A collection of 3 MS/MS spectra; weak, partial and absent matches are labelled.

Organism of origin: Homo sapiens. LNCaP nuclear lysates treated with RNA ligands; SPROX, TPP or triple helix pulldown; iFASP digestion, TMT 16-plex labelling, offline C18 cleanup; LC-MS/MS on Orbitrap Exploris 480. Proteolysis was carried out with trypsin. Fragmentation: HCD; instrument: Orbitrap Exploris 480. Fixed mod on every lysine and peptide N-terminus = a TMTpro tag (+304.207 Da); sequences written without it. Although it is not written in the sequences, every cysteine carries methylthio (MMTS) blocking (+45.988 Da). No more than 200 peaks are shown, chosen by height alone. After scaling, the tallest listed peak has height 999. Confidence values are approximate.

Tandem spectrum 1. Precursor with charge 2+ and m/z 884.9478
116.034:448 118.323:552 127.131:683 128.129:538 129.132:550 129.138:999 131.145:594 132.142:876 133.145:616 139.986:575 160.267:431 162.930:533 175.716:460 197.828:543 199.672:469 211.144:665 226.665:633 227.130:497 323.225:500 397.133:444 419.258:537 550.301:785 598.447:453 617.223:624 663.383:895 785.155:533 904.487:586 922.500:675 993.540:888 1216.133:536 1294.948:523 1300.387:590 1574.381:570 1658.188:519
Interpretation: NMITGTAPLDGCIL
Posterior probability: 85%
Runners-up: anything else [15%]
Explained peaks: 127.131 tag reporter, 128.129 tag reporter, 129.132 tag reporter, 129.138 tag reporter, 131.145 tag reporter, 132.142 tag reporter, 133.145 tag reporter, 419.258 b1, 550.301 b2, 663.383 b3, 904.487 b6-H2O, 922.500 b6, 993.540 b7

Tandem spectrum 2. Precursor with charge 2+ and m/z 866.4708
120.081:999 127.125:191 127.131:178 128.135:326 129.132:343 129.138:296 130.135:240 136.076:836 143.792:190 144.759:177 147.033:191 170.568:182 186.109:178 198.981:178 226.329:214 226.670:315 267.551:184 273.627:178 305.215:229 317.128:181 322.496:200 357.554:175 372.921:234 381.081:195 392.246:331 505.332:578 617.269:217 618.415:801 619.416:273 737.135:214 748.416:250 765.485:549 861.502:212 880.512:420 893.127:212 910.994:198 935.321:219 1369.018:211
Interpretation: SLIFDQSGTYLAL
Posterior probability: 65%
Runners-up: anything else [35%]
Explained peaks: 120.081 imm F, 127.125 tag reporter, 127.131 tag reporter, 128.135 tag reporter, 129.132 tag reporter, 129.138 tag reporter, 130.135 tag reporter, 136.076 imm Y, 305.215 whole tag, 392.246 b1, 505.332 b2, 618.415 b3, 619.416 b3 isotope, 765.485 b4, 880.512 b5

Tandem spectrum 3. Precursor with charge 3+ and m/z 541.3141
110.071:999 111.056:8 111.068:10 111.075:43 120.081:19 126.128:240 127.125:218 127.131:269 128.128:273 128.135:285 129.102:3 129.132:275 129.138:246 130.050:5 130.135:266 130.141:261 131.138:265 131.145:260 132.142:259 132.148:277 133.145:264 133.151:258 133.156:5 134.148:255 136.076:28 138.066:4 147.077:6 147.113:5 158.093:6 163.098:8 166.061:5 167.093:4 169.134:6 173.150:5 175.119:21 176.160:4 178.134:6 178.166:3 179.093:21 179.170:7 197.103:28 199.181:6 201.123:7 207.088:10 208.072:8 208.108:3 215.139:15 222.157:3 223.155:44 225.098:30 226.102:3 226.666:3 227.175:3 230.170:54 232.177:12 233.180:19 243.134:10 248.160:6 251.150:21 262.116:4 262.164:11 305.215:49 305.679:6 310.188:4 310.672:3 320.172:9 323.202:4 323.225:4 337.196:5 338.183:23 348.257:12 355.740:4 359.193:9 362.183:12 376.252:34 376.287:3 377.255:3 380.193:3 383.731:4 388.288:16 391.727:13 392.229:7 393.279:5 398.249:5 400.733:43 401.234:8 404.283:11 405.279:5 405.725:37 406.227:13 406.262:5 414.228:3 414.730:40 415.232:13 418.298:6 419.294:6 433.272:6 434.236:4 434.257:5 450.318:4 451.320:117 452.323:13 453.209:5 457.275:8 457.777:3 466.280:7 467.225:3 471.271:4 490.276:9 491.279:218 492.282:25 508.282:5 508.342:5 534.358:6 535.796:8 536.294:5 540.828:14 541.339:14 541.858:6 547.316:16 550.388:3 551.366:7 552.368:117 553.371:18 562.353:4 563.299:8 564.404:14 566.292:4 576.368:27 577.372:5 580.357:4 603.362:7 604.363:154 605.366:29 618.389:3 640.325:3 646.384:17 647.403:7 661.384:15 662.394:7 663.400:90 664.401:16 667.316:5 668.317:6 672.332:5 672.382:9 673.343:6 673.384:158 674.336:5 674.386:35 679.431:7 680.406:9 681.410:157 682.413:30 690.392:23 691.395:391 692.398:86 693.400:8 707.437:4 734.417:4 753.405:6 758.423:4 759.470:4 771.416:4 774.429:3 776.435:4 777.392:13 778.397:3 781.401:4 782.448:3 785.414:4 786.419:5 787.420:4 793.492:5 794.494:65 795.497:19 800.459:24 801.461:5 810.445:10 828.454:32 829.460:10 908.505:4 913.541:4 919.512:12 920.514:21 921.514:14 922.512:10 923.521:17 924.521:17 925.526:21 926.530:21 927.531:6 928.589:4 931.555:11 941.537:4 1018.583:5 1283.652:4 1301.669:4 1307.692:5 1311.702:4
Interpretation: ADLSHIETK
Posterior probability: 99%
Runners-up: none
Explained peaks: 110.071 imm H, 111.075 imm H isotope, 126.128 tag reporter, 127.125 tag reporter, 127.131 tag reporter, 128.128 tag reporter, 128.135 tag reporter, 129.132 tag reporter, 129.138 tag reporter, 130.135 tag reporter, 130.141 tag reporter, 131.138 tag reporter, 131.145 tag reporter, 132.142 tag reporter, 132.148 tag reporter, 133.145 tag reporter, 133.151 tag reporter, 133.156 tag reporter, 134.148 tag reporter, 197.103 internal-SH-CO, 201.123 internal-LS, 207.088 internal-SH-H2O, 215.139 internal-IE-CO, 223.155 internal-HI-CO, 225.098 internal-SH, 226.102 internal-SH isotope, 243.134 internal-IE, 251.150 internal-HI, 305.215 whole tag, 320.172 internal-LSH-H2O, 338.183 internal-LSH, 348.257 a1, 362.183 internal-HIE-H2O, 376.252 b1, 377.255 b1 isotope, 380.193 internal-HIE, 405.725 b5-H2O 2+, 406.227 b5-H2O 2+ isotope, 414.730 b5 2+, 415.232 b5 2+ isotope, 451.320 y1, 452.323 y1 isotope, 453.209 internal-DLSH, 457.275 y5-H2O 2+, 457.777 y5-H2O 2+ isotope, 466.280 y5 2+, 467.225 internal-SHIE, 471.271 b6 2+, 491.279 b2, 492.282 b2 isotope, 534.358 y2-H2O, 535.796 b7 2+, 536.294 b7 2+ isotope, 552.368 y2, 553.371 y2 isotope, 576.368 a3, 577.372 a3 isotope, 604.363 b3, 605.366 b3 isotope, 663.400 y3-H2O, 664.401 y3-H2O isotope, 673.384 b4-H2O, 674.386 b4-H2O isotope, 681.410 y3, 682.413 y3 isotope, 691.395 b4, 692.398 b4 isotope, 693.400 b4 2nd isotope, 794.494 y4, 795.497 y4 isotope, 800.459 a5, 801.461 a5 isotope, 810.445 b5-H2O, 828.454 b5, 829.460 b5 isotope, 913.541 y5-H2O, 923.521 b6-H2O, 924.521 b6-H2O isotope, 931.555 y5, 941.537 b6, 1018.583 y6